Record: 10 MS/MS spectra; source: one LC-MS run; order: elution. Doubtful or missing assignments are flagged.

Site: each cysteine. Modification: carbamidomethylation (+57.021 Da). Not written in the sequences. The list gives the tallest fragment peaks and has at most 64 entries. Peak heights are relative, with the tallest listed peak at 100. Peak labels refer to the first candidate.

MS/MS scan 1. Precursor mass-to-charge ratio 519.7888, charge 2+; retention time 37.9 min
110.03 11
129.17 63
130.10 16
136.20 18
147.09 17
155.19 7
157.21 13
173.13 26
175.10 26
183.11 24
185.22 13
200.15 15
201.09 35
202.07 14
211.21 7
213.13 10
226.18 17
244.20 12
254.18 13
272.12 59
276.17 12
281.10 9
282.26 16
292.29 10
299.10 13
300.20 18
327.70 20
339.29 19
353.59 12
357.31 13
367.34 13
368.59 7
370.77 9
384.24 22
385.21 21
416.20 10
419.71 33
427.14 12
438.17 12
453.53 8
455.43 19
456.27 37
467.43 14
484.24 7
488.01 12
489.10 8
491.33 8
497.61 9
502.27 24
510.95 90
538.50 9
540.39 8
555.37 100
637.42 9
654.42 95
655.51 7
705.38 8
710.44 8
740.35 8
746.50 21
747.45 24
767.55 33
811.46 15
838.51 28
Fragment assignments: 147.09 = y1 +K; 491.33 = y4 +TSR; 654.42 = y5 +Y; 327.70 = y5^2; 767.55 = y6 +L; 384.24 = y6^2; 272.12 = b2 +RD; 385.21 = b3 +L; 368.59 = b6^2 +YTS; 254.18 = b2-H2O; 129.17 = a1; 244.20 = a2; 357.31 = a3; 510.95 = precursor-H2O^2; 136.20 = immonium Y; 655.51 = y5 13C
Hits:
  RDLYTSRK (80%)

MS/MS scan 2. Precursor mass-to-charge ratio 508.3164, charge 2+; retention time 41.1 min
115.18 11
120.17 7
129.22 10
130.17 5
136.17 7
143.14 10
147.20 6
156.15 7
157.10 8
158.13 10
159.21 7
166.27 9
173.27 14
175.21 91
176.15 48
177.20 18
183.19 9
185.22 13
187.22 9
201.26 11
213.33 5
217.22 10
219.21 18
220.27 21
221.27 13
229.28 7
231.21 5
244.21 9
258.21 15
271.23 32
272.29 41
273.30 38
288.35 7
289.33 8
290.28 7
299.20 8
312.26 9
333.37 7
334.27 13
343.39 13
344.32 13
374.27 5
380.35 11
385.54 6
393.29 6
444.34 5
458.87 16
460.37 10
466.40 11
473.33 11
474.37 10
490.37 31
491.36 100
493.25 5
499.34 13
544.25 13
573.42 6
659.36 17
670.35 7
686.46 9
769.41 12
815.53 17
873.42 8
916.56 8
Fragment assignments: no ion series assigned
Hits: no confident match

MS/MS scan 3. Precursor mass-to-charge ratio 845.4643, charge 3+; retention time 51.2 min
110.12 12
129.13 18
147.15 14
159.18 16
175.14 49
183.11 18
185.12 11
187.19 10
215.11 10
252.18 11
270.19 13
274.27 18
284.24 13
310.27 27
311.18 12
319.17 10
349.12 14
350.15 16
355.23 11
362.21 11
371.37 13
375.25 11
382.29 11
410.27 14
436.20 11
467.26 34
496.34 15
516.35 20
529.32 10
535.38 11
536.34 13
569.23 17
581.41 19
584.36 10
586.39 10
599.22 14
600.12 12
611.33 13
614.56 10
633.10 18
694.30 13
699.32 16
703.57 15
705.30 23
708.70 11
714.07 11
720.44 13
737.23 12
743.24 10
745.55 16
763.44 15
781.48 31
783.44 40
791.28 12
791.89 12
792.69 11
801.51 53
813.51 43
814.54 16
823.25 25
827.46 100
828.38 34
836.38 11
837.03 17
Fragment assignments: no ion series assigned
Hits: unknown

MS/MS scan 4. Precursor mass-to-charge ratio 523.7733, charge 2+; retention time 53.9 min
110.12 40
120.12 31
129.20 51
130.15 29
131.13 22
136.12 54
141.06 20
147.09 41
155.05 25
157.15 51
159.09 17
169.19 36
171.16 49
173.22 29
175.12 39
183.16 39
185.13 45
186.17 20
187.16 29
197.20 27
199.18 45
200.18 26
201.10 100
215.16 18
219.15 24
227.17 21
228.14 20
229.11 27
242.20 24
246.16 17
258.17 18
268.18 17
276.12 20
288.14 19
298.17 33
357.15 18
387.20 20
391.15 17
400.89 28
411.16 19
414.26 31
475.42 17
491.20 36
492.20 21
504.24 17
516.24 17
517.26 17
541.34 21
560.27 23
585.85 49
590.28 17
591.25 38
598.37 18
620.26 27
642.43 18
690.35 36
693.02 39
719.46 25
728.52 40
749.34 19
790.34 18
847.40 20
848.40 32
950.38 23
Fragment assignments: 147.09 = y1 +K; 276.12 = y2 +E; 504.24 = y4 +VE; 591.25 = y5 +S; 690.35 = y6 +V; 229.11 = b2 +DL; 357.15 = b3 +Q; 642.43 = b6 +VSV; 129.20 = y1-H2O; 258.17 = y2-H2O; 387.20 = y3-H2O; 201.10 = a2
Hits:
  DLQVSVEEK (98%)
Share of listed intensity explained: 22% | Bond coverage: 7 of 8

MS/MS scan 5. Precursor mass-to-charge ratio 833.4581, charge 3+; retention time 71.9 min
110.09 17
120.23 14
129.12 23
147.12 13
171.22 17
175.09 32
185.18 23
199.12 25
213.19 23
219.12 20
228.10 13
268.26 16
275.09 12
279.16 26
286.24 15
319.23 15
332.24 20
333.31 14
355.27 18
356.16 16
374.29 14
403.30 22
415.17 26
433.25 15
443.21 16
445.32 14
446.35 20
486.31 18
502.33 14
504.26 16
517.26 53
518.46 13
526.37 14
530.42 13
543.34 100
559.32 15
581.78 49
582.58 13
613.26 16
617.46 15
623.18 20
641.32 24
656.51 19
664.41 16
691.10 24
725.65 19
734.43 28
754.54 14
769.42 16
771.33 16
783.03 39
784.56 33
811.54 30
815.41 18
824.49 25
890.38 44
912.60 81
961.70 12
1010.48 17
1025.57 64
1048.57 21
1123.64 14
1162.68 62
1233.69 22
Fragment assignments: no ion series assigned
Hits: none found

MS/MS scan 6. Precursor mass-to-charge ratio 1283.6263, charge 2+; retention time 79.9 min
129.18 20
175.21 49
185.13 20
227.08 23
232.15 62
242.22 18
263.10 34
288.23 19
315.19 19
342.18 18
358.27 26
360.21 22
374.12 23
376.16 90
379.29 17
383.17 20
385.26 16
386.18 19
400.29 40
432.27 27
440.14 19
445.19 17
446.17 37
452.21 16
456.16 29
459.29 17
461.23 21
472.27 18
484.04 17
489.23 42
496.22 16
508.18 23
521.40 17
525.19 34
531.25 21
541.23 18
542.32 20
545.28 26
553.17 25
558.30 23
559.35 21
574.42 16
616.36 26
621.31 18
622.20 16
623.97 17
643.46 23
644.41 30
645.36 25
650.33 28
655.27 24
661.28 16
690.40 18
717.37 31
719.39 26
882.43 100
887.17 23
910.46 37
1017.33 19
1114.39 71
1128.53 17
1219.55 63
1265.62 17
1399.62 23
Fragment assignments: 175.21 = y1 +R; 400.29 = y3 +PQ; 1017.33 = y9; 1114.39 = y10 +P; 263.10 = b2 +FD; 376.16 = b3 +L; 489.23 = b4 +I; 383.17 = y3-NH3; 358.27 = b3-H2O; 461.23 = a4; 574.42 = a5; 661.28 = a6; 882.43 = y15^2 or b8-H2O
Hits:
  FDLIISNPPYYEPGVECATPQR (90%)
Share of listed intensity explained: 31% | Bond coverage: 7 of 21

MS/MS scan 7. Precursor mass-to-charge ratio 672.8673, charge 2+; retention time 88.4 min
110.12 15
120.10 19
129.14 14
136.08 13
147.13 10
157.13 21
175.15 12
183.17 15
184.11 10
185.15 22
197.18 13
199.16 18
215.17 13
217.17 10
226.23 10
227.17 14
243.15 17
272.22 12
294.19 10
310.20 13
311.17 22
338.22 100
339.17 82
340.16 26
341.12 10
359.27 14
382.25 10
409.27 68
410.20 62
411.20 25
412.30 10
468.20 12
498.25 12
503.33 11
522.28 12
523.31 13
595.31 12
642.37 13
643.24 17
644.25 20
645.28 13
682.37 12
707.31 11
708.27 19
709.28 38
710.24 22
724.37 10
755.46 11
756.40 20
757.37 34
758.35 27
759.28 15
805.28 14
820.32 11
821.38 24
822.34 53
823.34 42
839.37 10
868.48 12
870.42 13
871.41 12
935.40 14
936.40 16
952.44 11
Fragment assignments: no ion series assigned
Hits: none found

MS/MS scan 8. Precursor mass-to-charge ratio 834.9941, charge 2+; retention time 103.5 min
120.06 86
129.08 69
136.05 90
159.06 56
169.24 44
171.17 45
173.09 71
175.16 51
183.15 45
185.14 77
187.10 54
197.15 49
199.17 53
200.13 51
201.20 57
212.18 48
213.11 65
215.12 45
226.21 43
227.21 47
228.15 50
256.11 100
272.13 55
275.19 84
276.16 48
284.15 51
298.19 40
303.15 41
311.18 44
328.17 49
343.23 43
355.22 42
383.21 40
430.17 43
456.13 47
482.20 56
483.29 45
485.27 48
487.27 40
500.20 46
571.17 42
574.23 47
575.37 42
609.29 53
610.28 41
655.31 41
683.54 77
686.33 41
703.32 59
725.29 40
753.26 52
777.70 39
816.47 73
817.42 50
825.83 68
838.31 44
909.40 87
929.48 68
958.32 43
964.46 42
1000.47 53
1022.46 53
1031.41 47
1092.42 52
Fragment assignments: no ion series assigned
Hits: unassigned

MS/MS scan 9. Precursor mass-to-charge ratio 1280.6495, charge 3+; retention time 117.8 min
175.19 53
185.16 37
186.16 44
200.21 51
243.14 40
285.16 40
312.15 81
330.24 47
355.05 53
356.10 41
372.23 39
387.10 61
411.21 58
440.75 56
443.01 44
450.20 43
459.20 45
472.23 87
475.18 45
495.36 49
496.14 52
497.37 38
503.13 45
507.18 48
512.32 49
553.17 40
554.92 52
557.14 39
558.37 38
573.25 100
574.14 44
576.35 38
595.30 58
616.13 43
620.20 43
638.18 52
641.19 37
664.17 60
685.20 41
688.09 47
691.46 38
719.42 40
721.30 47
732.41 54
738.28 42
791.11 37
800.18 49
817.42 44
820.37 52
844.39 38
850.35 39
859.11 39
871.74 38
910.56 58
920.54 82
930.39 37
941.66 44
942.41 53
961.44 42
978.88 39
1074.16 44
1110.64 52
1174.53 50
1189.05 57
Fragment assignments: no ion series assigned
Hits: unassigned

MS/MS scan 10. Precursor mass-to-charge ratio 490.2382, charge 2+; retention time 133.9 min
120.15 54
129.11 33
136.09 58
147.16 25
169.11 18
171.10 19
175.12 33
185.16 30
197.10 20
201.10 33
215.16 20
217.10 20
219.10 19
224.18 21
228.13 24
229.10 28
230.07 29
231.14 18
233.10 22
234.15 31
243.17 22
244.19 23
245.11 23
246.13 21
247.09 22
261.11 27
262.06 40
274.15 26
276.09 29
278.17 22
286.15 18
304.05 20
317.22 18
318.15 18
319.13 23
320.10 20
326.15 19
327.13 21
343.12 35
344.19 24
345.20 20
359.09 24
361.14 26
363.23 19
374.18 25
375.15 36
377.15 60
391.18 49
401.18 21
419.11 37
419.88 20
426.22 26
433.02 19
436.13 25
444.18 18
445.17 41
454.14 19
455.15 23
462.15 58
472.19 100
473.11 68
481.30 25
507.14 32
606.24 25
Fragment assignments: no ion series assigned
Hits: not identified

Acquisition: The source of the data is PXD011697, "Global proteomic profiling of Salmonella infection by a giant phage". The sample comes from Salmonella phage SPN3US. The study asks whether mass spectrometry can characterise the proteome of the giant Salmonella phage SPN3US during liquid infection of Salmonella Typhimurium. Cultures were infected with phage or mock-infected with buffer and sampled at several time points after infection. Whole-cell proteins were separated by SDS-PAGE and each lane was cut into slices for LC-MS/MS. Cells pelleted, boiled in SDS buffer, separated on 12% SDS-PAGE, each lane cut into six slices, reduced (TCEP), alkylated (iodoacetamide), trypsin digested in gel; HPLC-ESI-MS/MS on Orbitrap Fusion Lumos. Experimental condition: material: cells; medium: M9CA medium with glucose. Enzyme used for proteolysis: trypsin. These spectra were measured on Orbitrap Fusion Lumos. The fragment scans are low resolution (about ±0.5 m/z).